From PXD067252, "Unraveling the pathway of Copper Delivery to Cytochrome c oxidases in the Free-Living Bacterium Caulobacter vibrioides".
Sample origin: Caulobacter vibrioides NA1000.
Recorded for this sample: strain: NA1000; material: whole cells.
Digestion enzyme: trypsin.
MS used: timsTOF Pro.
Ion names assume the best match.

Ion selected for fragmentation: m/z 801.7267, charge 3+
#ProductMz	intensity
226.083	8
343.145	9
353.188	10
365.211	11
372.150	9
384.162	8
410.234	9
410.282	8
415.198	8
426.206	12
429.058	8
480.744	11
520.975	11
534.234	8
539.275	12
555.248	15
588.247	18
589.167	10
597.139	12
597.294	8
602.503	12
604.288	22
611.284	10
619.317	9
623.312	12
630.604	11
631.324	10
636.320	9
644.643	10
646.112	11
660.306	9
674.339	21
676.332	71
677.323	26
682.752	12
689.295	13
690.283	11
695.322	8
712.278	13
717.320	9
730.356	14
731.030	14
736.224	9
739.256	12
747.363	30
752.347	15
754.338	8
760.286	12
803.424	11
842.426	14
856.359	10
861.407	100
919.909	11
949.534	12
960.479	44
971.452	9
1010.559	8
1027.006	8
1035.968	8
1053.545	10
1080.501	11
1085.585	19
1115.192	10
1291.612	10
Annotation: y5 619.317, y6 676.332, y7 747.363, y8 861.407, y9 960.479, y9++ 480.744, b5 534.234, b7 752.347, b11 1080.501, y20-H2O++ 1027.006, b6-NH3 588.247
Rank 1: GFQSNAFTGLGYSLVNAGEESVR
Match confidence: 0.90
Other candidates: -
Modifications: none | Precursor error: +3.3 ppm | Cleavages seen: 8 of 22 | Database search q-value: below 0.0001 | Source protein: TonB-dependent receptor (CCNA_01042, A0A0H3C705) | Organism: Caulobacter vibrioides | Precursor neutral mass: 2402.158 Da | Residues the ladder does not order: G1-N5, A6-F7, T8-G11, Y12-L14, E19-R23